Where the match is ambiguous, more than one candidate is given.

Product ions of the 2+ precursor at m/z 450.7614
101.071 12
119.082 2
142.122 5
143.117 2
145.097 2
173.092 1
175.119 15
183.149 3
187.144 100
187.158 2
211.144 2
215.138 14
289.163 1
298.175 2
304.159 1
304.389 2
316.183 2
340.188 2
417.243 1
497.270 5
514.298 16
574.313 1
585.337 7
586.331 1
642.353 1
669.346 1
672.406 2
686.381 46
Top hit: TLTAPIER
Conf.: 0.50
Runners-up: TITAPIER, 0.50
Neutral mass: 899.508 Da
Fragment annotation (best match):
101.071 12 ?
119.082 2 ?
142.122 5 ?
143.117 2 ?
145.097 2 int. TA-CO
173.092 1 int. TA
175.119 15 y1+
183.149 3 int. PI-CO
187.144 100 a2+
187.158 2 ?
211.144 2 int. PI
215.138 14 b2+
289.163 1 ?
298.175 2 b3-H2O+
304.159 1 y2+
304.389 2 ?
316.183 2 b3+
340.188 2 int. PIE
417.243 1 y3+
497.270 5 y4-NH3+
514.298 16 y4+
574.313 1 ?
585.337 7 y5+
586.331 1 ?
642.353 1 ?
669.346 1 y6-NH3+
672.406 2 ?
686.381 46 y6+

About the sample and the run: The sample was taken from Prorocentrum donghaiense. Sample conditions: material: cells (field phytoplankton); setting: coastal sea, dinoflagellate bloom area; extract: tryptic peptides, high-pH reversed-phase fraction. The digestion used trypsin. MS2 spectra: HCD, acquired on Q Exactive HF.